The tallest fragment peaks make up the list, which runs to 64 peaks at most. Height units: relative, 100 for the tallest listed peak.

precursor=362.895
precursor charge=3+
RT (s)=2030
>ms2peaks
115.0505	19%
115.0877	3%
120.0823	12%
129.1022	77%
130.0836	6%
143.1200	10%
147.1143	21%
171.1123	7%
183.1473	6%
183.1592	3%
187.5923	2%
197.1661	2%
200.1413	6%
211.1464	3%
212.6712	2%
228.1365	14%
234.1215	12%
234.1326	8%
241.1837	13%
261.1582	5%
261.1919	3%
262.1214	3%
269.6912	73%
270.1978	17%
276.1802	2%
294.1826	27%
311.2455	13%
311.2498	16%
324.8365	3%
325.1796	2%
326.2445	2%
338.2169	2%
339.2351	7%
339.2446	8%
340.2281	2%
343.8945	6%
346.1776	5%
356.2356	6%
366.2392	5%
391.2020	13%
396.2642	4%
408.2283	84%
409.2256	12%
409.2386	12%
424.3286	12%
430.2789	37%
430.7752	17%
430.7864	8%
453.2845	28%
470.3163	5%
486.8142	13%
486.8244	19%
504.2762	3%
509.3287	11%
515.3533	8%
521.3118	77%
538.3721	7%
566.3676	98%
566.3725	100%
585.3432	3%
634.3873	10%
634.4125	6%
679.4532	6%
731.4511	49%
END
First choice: GGIKPILNFK
Probability correct: 99%
PTMs: none; Chemical formula: C52H87N13O12; Backbone bonds with an ion: 9 of 9; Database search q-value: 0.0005
Peak assignments:
* 147.1143 = y1
* 294.1826 = y2
* 408.2283 = y3
* 521.3118 = y4
* 261.1582 = y4(2+)
* 634.3873 = y5
* 731.4511 = y6
* 430.2789 = y7(2+)
* 486.8142 = y8(2+)
* 343.8945 = y9(3+)
* 115.0505 = b2
* 228.1365 = b3
* 356.2356 = b4
* 453.2845 = b5
* 566.3676 = b6
* 679.4532 = b7
* 340.2281 = b7(2+)
* 129.1022 = y1-H2O
* 130.0836 = y1-NH3
* 391.2020 = y3-NH3
* 504.2762 = y4-NH3
* 338.2169 = b4-H2O
* 200.1413 = a3
* 538.3721 = a6
* 143.1200 = int GI-CO
* 171.1123 = int GI
* 183.1473 = int PI-CO
* 211.1464 = int PI
* 234.1215 = int NF-CO
* 262.1214 = int NF
* 339.2446 = int IKP
* 396.2642 = int GIKP
* 585.3432 = int PILNF
* 120.0823 = imm. F
* 409.2256 = y3+i
* 409.2386 = y3+i
* 430.7752 = y7(2+)+i
* 430.7864 = y7(2+)+i

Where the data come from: Sample species: Vitis vinifera. The protein sample was treated with trypsin for digestion. Measured on TripleTOF 6600.